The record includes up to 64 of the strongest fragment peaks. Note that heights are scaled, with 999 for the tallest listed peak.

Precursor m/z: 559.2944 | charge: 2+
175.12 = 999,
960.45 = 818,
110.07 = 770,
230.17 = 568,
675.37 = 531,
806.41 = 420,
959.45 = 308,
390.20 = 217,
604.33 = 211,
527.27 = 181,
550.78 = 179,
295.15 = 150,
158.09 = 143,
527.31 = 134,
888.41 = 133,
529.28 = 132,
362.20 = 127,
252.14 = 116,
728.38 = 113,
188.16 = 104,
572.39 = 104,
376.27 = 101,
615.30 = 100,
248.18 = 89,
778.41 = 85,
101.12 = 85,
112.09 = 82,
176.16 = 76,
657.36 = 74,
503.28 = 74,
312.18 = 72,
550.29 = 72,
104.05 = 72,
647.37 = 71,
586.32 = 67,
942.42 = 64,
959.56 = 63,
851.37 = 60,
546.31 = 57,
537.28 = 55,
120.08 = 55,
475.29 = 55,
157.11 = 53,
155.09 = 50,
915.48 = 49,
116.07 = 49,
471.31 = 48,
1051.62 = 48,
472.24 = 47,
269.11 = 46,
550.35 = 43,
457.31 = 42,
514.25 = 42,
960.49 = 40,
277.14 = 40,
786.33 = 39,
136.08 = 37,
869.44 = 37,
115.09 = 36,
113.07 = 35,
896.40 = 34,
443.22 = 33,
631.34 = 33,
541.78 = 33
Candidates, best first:
1) [+229.1629]-C[+57.0215]ITAMHR	0.99
PTMs: a TMT 6/10/11-plex tag on the N-terminus and carbamidomethylation on C1
Chemical formula: C43[13C]4H81N14[15N]O12S2
Intensity explained: 62%
From protein: LIM zinc-binding domain-containing protein (NEMVEDRAFT_v1g104924, A7S548)
Residues: 214-220
Species: Nematostella vectensis
Order not fixed by the main ion series: none
Assignments: y1 175.12; immonium H 110.07; whole tag 230.17; b4 675.37; b5 806.41; b1 390.20; b3 604.33; precursor-NH3^2 550.78; y2-NH3 295.15; y1-NH3 158.09; a1 362.20; y6 728.38; y5 615.30; a5 778.41; immonium R-NH3 112.09; b4-H2O 657.36; b2 503.28; y2 312.18; precursor-H2O^2 550.29; immonium M 104.05; a4 647.37; b3-H2O 586.32; a2 475.29; y1-H2O 157.11; b6^2 472.24; internal-MH 269.11; y4 514.25; y3 443.22

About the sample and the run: The sample analysed here came from Nematostella vectensis. Sample conditions: material: decellularized mesoglea (extracellular matrix). Proteins were cut into peptides with trypsin. Instrument of acquisition: Q Exactive.